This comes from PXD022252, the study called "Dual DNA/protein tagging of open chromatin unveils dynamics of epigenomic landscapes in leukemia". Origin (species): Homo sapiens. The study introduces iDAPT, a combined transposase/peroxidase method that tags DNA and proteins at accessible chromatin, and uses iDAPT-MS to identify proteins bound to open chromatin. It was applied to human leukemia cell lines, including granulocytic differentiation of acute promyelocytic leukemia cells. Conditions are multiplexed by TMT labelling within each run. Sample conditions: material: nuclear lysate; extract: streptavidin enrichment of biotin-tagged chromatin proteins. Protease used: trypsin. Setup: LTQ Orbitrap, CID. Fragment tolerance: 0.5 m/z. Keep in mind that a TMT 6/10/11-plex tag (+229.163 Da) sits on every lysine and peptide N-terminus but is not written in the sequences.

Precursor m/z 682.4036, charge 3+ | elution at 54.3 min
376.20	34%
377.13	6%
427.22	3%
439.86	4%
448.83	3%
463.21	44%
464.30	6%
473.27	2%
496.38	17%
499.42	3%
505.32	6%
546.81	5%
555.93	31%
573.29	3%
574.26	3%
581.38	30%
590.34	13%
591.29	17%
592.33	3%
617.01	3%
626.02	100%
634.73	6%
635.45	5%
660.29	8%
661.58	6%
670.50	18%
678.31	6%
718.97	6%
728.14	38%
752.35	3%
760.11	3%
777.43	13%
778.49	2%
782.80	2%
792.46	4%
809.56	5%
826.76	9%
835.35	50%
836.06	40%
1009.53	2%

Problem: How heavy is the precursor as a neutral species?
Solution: 2044.189 Da, i.e. (m/z − 1.00728) × 3.

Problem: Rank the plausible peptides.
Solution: VVAPNVSLTSAVSQSK (near certain)

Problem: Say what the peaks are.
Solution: 376.20: y(1), 463.21: y(2), 591.29: y(3), 678.31: y(4), 777.43: y(5), 499.42: b(3), 1009.53: b(8), 505.32: b(8)++, 555.93: b(9)++, 728.14: b(13)++, 835.35: b(15)++, 573.29: y(3)-H2O, 660.29: y(4)-H2O, 496.38: b(8)-H2O++, 546.81: b(9)-H2O++, 590.34: b(10)-H2O++, 626.02: b(11)-H2O++, 718.97: b(13)-H2O++, 826.76: b(15)-H2O++ or b(15)-NH3++, 377.13: y(1) iso1, 464.30: y(2) iso1, 592.33: y(3) iso1, 778.49: y(5) iso1

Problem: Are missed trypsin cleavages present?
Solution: Zero missed sites.

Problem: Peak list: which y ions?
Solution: y1, y2, y3, y4 and y5.

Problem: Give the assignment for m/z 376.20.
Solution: The m/z 376.20 peak is y(1), meaning the last residue (K), charge 1+.

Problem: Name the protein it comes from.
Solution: Ski-like protein (SKIL, P12757), residues 408 to 423.